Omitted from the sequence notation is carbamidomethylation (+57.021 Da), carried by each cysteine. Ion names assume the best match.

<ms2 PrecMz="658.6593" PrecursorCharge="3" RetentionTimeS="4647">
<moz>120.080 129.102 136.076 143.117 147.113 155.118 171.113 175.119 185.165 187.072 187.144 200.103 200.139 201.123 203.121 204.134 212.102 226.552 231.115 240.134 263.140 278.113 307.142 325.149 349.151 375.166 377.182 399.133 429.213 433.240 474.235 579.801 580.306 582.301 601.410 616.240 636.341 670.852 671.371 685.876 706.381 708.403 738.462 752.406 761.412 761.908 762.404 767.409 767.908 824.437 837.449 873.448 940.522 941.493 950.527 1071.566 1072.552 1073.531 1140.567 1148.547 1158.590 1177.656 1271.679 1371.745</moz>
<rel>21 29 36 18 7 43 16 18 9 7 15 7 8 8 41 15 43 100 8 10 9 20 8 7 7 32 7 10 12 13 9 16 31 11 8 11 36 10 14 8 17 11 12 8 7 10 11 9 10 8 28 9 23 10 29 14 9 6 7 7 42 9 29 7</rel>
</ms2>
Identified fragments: 136.076 immonium Y, 580.306 y5, 950.527 y8, 129.102 y1-H2O, 837.449 y7, 120.080 immonium F, 706.381 y12 2+, 204.134 y2, 433.240 y4, 762.404 y13-H2O 2+ 2nd isotope, 708.403 y6, 616.240 b6-H2O, 761.908 y13-H2O 2+ isotope, 1177.656 y10, 349.151 internal AYN, 377.182 internal FTQ, 761.412 y13-H2O 2+, 147.113 y1, 187.072 b2, 1073.531 b10-CH4SO
Sequence: EGTM(ox)QAYNILEKFTQGK [firm]
Mods: oxidation on M4
Precursor error: -0.2 ppm
Share of listed intensity explained: 29%
Bond coverage: 10 of 16
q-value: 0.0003
Measured neutral mass: 1972.956 Da
Order taken from the database: E1-G2, T3-Q5, A6-Y7, N8-I9, T14-Q15
Looks chimeric with: VMPNYVISMSDHTVILR, charge 3, m/z 659.01; its peaks: 175.119 y1, 231.115 b2, 738.462 y6, 940.522 y8, 1071.566 y9, 1158.590 y10, 1271.679 y11

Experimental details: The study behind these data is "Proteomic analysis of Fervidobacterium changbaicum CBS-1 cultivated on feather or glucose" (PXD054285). The specimen is from Fervidobacterium changbaicum. The sample: strain: CBS-1; genome: CP026721. The digesting enzyme was trypsin. The instrument in this experiment was Orbitrap Exploris 480.